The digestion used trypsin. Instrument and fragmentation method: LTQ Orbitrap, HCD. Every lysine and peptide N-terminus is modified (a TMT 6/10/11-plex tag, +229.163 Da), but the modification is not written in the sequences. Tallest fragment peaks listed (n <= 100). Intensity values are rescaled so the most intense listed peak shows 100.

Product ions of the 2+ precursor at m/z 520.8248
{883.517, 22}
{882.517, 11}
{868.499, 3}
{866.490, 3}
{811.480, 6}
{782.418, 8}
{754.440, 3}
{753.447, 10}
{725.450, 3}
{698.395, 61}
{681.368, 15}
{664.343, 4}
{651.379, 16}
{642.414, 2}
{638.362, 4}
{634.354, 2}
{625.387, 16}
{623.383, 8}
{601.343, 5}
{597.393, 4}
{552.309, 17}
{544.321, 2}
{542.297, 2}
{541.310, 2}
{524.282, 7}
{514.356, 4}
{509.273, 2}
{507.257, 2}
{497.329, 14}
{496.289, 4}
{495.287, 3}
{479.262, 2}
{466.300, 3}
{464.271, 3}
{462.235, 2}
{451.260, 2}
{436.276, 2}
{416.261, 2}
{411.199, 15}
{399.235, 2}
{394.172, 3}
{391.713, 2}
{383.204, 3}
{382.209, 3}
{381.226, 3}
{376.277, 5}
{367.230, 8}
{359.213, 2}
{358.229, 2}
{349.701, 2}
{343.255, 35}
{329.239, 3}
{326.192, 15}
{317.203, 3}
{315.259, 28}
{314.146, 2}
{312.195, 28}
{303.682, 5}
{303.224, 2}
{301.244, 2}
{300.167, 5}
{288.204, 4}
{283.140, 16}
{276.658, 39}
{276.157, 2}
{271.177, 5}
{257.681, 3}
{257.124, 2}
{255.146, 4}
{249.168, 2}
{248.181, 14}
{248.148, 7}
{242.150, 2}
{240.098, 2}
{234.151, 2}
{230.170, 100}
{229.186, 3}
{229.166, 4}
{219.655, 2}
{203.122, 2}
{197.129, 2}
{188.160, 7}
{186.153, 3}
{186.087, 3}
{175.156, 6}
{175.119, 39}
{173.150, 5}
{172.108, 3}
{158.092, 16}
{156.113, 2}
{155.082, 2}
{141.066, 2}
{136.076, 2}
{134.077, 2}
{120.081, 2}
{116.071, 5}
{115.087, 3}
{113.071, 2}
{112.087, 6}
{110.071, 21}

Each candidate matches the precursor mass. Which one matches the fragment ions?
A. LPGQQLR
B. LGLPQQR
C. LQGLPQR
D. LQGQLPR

A. b and y ions with a match: 11 for A, 4 for B, 4 for C and 4 for D.

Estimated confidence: confident
Peak assignments: 112.09 Imm-R-NH3; 158.09 y1-NH3; 175.12 y1; 230.17 whole tag; 271.18 y2-NH3; 283.14 internal PGQ; 288.20 y2; 314.15 internal GQQ; 315.26 a1; 343.26 b1; 349.70 y6 2+; 399.24 y3-NH3; 411.20 internal PGQQ; 416.26 y3; 497.33 b3; 524.28 internal PGQQL; 544.32 y4; 597.39 a4; 601.34 y5; 625.39 b4; 681.37 y6-NH3; 698.40 y6; 725.45 a5; 753.45 b5